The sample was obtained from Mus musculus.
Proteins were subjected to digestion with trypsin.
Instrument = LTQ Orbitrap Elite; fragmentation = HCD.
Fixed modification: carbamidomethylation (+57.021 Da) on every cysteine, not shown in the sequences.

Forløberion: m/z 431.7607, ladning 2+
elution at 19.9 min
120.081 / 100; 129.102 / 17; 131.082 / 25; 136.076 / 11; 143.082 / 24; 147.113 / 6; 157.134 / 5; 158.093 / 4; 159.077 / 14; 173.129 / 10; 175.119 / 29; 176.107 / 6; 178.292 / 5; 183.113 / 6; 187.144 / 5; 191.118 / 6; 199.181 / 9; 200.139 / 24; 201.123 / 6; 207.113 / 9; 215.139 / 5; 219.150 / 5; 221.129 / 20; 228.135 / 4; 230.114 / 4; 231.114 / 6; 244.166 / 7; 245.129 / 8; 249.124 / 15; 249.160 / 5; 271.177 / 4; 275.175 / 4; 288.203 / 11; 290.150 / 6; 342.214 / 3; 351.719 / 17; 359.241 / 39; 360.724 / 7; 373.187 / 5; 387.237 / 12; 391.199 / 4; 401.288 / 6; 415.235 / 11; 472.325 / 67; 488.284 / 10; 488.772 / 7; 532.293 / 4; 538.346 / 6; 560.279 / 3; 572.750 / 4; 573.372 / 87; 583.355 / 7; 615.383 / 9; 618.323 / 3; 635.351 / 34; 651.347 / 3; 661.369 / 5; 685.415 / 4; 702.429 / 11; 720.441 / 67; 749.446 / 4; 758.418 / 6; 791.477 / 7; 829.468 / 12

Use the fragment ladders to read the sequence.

Precursor m/z 431.7607 at 2+ works out to 861.507 Da neutral mass.

Reading the y ions from the C-terminus, with water plus a proton (19.018) as the start:
y1 175.119: +156.101 = R
y2 288.203: +113.084 = L/I
y3 359.241: +71.038 = A
y4 472.325: +113.084 = L/I
y5 573.372: +101.047 = T
y6 720.441: +147.069 = F
y7 791.477: +71.036 = A
From the last y ion to the whole peptide (MH+): 71.04 = A

Here is the b series, read from the N-terminus and starting from a proton (1.007):
b2 143.082: +142.075 = maybe A + A
b3 290.150: +147.068 = F
b4 391.199: +101.049 = T

The match is AAFTLALR (calculated mass 861.507 Da). These steps cannot tell L from I.

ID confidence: firm, 99%
Matched peaks:
ion	m/z
imm F	120.081
y5	573.372
y6	720.441
y4	472.325
y3	359.241
y1	175.119
b2	143.082
int. FT-28	221.129
y6-18(2+)	351.719
int. FT	249.124
y7-18(2+)	387.237
y6-18	702.429
y2	288.203
y7	791.477
y6(2+)	360.724
int. FT-18	231.114
b3	290.150
int. TL	215.139
b4-18	373.187
int. TL-28	187.144
y2-17	271.177
b4	391.199
y1-17	158.093
y3-17	342.214